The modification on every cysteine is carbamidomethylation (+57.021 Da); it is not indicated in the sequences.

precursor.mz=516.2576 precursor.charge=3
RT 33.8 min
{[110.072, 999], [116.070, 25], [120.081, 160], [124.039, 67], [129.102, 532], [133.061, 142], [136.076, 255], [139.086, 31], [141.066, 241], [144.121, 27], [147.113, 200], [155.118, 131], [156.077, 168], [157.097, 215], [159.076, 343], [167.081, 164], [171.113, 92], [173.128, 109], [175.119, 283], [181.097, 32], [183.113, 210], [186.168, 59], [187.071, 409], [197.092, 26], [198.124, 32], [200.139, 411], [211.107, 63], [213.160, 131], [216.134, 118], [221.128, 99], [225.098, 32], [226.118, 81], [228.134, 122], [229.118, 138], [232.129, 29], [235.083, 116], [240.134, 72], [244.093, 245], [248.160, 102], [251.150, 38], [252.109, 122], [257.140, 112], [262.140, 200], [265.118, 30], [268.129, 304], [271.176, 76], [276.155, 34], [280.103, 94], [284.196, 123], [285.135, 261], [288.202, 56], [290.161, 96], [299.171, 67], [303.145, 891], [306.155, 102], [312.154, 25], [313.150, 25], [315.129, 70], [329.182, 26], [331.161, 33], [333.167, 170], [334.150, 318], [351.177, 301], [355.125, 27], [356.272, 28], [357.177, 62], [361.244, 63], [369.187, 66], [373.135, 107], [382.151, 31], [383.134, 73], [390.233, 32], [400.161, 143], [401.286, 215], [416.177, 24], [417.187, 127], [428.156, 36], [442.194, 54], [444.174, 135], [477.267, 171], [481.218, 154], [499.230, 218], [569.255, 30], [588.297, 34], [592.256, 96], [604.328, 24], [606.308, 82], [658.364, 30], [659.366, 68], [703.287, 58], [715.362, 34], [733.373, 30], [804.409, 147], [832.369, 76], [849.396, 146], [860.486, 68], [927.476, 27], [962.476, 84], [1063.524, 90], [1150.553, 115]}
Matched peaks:
129.102: y1-H2O
147.113: y1
159.076: a2
187.071: b2
262.140: y2
390.233: y3
477.267: y4
588.297: y5-H2O
606.308: y5
832.369: y7-NH3
849.396: y7
962.476: y8
1063.524: y9
1150.553: y10
Matches:
- GEIPSTLNEESKDK: 90%
Mods: none
Precursor error: -0.8 ppm
Intensity explained: 19%
Bonds covered: 10 of 13
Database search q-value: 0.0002
From protein: Heat shock protein 26 (HSP26, P15992)
Protein positions: 134-147
Organism: Saccharomyces cerevisiae
Observed mass: 1545.751 Da
Specificity: one end was not made by the enzyme

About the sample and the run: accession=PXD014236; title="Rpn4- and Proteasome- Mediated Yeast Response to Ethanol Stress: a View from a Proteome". This one is from Saccharomyces cerevisiae. Recorded for this sample: medium: YPD. The protein sample was treated with trypsin for digestion. Spectra were acquired on Q Exactive HF.